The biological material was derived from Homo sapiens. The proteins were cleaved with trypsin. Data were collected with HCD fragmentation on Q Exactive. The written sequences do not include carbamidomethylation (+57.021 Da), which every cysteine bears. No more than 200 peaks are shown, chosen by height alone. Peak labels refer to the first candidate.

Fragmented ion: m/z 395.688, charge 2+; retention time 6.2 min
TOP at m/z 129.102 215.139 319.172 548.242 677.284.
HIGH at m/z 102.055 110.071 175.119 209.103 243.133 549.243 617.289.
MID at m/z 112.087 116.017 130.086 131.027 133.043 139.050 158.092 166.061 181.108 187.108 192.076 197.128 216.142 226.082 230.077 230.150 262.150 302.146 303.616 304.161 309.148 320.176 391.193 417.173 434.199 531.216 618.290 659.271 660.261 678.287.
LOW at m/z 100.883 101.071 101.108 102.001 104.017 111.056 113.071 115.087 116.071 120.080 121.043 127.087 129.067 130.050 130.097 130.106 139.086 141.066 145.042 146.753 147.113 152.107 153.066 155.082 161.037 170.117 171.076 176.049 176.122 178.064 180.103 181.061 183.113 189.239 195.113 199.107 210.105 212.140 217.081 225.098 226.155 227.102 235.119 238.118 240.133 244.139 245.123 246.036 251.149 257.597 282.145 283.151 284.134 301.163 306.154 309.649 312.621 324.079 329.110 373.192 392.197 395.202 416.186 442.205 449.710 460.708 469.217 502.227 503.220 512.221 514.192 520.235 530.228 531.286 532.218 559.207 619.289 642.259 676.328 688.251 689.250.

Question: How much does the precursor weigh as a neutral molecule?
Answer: With 1.00728 as the proton mass, (m/z − 1.00728) × 2 = 789.361 Da.

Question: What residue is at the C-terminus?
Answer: Arginine [R].

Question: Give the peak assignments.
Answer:
mz,ion
175.119,y(1)
262.150,y(2)
319.172,y(3)
434.199,y(4)
548.242,y(5)
677.284,y(6)
243.133,b(2)
158.092,y(1)-NH3
244.139,y(2)-H2O
245.123,y(2)-NH3
301.163,y(3)-H2O
302.146,y(3)-NH3
416.186,y(4)-H2O
417.173,y(4)-NH3
530.228,y(5)-H2O
531.216,y(5)-NH3
659.271,y(6)-H2O
660.261,y(6)-NH3
215.139,a(2)
230.077,internal ND
102.055,Imm-E
112.087,Imm-R-NH3
176.122,y(1) iso1
216.142,a(2) iso1
320.176,y(3) iso1
532.218,y(5)-NH3 iso1
549.243,y(5) iso1
678.287,y(6) iso1

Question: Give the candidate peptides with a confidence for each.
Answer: LENDGSR (confidence 99%)

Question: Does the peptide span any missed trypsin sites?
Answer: None.